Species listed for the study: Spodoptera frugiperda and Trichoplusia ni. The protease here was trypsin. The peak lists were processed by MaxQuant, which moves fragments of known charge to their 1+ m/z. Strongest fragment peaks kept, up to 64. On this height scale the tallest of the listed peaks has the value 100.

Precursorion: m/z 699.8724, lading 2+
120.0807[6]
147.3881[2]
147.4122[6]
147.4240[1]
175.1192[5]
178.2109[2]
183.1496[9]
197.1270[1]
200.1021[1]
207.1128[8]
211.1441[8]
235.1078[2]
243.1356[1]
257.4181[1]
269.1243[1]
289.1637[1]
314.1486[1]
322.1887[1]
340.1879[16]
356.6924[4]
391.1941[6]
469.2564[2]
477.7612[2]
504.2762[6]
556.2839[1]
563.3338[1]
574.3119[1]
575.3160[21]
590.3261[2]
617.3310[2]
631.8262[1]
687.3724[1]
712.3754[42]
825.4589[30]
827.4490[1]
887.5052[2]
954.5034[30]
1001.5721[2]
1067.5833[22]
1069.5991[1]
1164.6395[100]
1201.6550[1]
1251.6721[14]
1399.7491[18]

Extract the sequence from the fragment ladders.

The precursor at m/z 699.8724 with charge 2+ has a neutral mass of 1397.730 Da.

y series, read from the C-terminus, beginning at water plus a proton (19.018):
y1 175.1192: +156.1014 = R
y3 391.1941: +216.0749 = tentatively D + T, or E + S, order unknown
y4 504.2762: +113.0821 = L/I
y5 575.3160: +71.0398 = A
y6 712.3754: +137.0594 = H
y7 825.4589: +113.0835 = L/I
y8 954.5034: +129.0445 = E
y9 1067.5833: +113.0799 = L/I
y10 1164.6395: +97.0562 = P
y11 1251.6721: +87.0326 = S
What remains between the final y ion and the whole peptide (MH+)? 147.07 = F

We read the b series from the N-terminus, starting from a proton (1.007):
b2 235.1078: +234.1005 = tentatively A + Y, or F + S, or H + P, order unknown
b ion 687.3724: +452.2646 = a gap, not read here

So far the sequence reads FSPLELHAL{216.0749}R, with masses in place of the unread parts. L stands for leucine or isoleucine, which have the same mass.

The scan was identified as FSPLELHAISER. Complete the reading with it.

SE accounts for the 216.0749 gap (calc. 216.075).
Total: 1397.730 Da calculated, 1397.730 Da from the precursor.

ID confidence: very high
Peak identities: 120.0807 immonium F | 175.1192 y1 | 183.1496 int. PL-CO | 207.1128 a2 | 211.1441 int. PL | 235.1078 b2 | 243.1356 int. LE | 314.1486 b3-H2O | 322.1887 int. LHA | 340.1879 int. PLE | 356.6924 y6²⁺ | 391.1941 y3 | 504.2762 y4 | 574.3119 y10-NH3²⁺ | 575.3160 y5 | 617.3310 y11-H2O²⁺ | 687.3724 b6 | 712.3754 y6 | 825.4589 y7 | 954.5034 y8 | 1067.5833 y9 | 1164.6395 y10 | 1251.6721 y11